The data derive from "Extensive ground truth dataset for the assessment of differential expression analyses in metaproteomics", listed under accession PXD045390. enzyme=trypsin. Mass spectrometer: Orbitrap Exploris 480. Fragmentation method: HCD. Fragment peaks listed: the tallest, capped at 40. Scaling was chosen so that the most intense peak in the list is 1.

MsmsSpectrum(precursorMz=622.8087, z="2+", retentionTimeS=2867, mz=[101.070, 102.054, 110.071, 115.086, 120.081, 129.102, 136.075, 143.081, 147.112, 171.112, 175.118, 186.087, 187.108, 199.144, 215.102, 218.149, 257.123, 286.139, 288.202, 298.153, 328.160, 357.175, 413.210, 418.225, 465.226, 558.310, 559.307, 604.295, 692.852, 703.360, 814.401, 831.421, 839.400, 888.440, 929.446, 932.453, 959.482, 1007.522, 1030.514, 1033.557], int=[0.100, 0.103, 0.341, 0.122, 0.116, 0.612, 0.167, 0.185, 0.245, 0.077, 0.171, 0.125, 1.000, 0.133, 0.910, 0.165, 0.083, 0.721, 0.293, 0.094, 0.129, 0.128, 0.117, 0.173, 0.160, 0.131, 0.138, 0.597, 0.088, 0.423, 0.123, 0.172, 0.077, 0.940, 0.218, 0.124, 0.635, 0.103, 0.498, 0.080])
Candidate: DVAAGQVGEAEAK (very high)
PTMs: none | Theoretical neutral mass: 1243.6044 Da | Precursor mass error: -1.3 ppm | Order not shown by the fragments: D1-V2, G8-E9, A10-E11
Fragment matches: 101.070 = immonium Q, 102.054 = immonium E, 115.086 = int(AA-CO), 129.102 = y1-H2O, 143.081 = int(AA), 147.112 = y1, 171.112 = int(VA), 186.087 = int(GQ), 187.108 = a2, 215.102 = b2, 218.149 = y2, 257.123 = int(AGQ), 286.139 = b3, 328.160 = int(AAGQ), 357.175 = b4, 418.225 = y4, 604.295 = y6, 703.360 = y7, 814.401 = y8-NH3, 831.421 = y8, 888.440 = y9, 959.482 = y10, 1030.514 = y11